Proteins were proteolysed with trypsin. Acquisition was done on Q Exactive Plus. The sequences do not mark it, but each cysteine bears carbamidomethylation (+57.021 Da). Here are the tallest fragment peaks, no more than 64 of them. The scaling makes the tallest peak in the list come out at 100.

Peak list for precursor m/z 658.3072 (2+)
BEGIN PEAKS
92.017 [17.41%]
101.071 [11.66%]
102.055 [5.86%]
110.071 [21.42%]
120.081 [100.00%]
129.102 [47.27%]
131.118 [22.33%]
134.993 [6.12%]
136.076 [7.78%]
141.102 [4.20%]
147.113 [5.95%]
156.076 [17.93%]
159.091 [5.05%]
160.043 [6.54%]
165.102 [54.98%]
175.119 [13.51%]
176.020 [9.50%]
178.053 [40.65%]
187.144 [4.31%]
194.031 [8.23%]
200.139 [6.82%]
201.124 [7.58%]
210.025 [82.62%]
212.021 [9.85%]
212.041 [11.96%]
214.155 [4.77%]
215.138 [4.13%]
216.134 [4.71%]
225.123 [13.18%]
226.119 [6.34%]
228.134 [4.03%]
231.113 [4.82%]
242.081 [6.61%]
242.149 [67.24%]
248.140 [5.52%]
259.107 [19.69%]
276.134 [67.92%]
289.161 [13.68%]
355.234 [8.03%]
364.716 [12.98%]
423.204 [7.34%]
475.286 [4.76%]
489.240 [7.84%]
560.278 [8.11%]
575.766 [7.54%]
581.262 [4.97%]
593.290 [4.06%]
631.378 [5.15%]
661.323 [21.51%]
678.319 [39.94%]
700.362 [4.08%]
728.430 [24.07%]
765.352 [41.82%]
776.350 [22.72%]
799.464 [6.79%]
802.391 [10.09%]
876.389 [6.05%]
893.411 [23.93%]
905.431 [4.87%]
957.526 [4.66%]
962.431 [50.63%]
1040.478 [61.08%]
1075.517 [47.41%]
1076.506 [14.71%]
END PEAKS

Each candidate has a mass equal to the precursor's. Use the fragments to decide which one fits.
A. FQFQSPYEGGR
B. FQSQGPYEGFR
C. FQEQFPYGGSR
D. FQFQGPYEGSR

A

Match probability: 0.99
Ion assignments: y1+ (175.119) | y3+ (289.161) | y5+ (581.262) | y6+ (678.319) | y7+ (765.352) | y8+ (893.411) | y9+ (1040.478) | b2+ (276.134) | b3+ (423.204) | y8-NH3+ (876.389) | y10-H2O++ (575.766) | b2-NH3+ (259.107) | a2+ (248.140) | imm. Q (101.071) | imm. E (102.055) | imm. F (120.081) | imm. Y (136.076)